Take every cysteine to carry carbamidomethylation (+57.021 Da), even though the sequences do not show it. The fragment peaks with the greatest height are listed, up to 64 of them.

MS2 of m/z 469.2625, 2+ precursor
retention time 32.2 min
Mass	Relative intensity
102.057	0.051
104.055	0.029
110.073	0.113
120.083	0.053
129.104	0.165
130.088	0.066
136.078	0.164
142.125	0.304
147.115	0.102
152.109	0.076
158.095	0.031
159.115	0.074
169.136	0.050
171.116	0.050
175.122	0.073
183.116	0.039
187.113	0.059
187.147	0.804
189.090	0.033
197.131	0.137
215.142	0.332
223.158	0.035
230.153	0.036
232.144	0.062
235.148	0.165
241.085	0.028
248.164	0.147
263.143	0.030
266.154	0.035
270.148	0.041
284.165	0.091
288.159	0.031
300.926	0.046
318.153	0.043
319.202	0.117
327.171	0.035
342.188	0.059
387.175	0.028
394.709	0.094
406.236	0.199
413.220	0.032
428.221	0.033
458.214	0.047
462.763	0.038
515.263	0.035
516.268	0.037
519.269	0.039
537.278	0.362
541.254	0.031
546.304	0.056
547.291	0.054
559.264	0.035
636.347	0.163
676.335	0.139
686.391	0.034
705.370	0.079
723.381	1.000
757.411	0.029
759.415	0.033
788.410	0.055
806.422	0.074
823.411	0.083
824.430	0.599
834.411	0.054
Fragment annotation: 104.055: immonium M; 129.104: y1-H2O; 130.088: y1-NH3; 147.115: y1; 187.147: a2; 189.090: internal-TS; 197.131: b2-H2O; 215.142: b2; 230.153: y2-H2O; 248.164: y2; 270.148: internal-TSV-H2O; 284.165: b3-H2O; 288.159: internal-TSV; 318.153: internal-SVM; 319.202: y3; 406.236: y4; 519.269: y5-H2O; 537.278: y5; 636.347: y6; 705.370: y7-H2O; 723.381: y7; 806.422: y8-H2O; 824.430: y8
Best match: ITSVMSATK (very strong)
Modifications: none
Calculated monoisotopic mass: 936.4950 Da
Precursor mass error: +16.4 ppm
Bond coverage: 8 of 8
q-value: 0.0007
Measured neutral mass: 936.510 Da

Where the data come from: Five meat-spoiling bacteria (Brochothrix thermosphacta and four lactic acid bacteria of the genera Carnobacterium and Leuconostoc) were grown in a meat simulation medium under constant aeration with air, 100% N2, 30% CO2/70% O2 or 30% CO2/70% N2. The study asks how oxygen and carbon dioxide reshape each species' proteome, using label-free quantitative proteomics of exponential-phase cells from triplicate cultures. Sample details: material: bacterial cells; medium: meat simulation medium; time: exponential growth phase. Proteins were subjected to digestion with trypsin. Run on Q Exactive HF-X, fragmented with HCD.